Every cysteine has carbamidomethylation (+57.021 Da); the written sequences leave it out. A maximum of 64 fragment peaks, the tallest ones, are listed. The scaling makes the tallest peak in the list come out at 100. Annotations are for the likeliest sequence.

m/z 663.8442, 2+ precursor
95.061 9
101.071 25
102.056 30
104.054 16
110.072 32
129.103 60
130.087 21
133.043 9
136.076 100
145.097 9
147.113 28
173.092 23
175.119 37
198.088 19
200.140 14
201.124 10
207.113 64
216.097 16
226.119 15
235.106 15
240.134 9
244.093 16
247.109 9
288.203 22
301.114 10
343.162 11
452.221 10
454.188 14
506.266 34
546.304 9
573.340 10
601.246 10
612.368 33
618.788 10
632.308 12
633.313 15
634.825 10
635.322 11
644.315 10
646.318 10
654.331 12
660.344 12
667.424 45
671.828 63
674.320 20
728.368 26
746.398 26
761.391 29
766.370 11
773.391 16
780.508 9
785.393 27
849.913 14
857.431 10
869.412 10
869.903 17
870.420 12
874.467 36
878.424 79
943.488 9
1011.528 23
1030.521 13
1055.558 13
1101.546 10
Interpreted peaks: 175.119 (y1+), 288.203 (y2+), 633.313 (y5+), 746.398 (y6+), 874.467 (y7+), 1011.528 (y8+), 506.266 (y8++), 634.825 (y11++), 216.097 (b3+), 452.221 (b5+), 857.431 (y7-NH3+), 198.088 (b3-H2O+), 654.331 (precursor-H2O++), 101.071 (imm(Q)), 102.056 (imm(E)), 110.072 (imm(H)), 635.322 (y11++ iso1)
Interpretation: GSAVHQLSEELR isolated at M+1
How sure: 90%
PTMs: none
Calculated monoisotopic mass: 1324.6735 Da
Share of listed intensity explained: 27%
Order taken from the database: S2-A3, S8-E10

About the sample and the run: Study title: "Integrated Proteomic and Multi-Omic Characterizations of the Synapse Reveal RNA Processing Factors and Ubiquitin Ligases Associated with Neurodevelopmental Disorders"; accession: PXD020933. The study covers Homo sapiens and Mus musculus. PSD fractionation (sucrose/Triton/deoxycholate) or antibody immunoprecipitation from cortex lysate; SDS-PAGE, gel slices trypsin-digested, peptides extracted, stage-tip desalting; nanoLC (EASY-nLC1200) on Q Exactive Plus Orbitrap. Sample details: strain: hiPSC-derived induced neurons; material: induced neurons; time: 3 weeks; extract: postsynaptic density fraction. The peptides come from proteins digested with trypsin. Peptide fragmentation: HCD.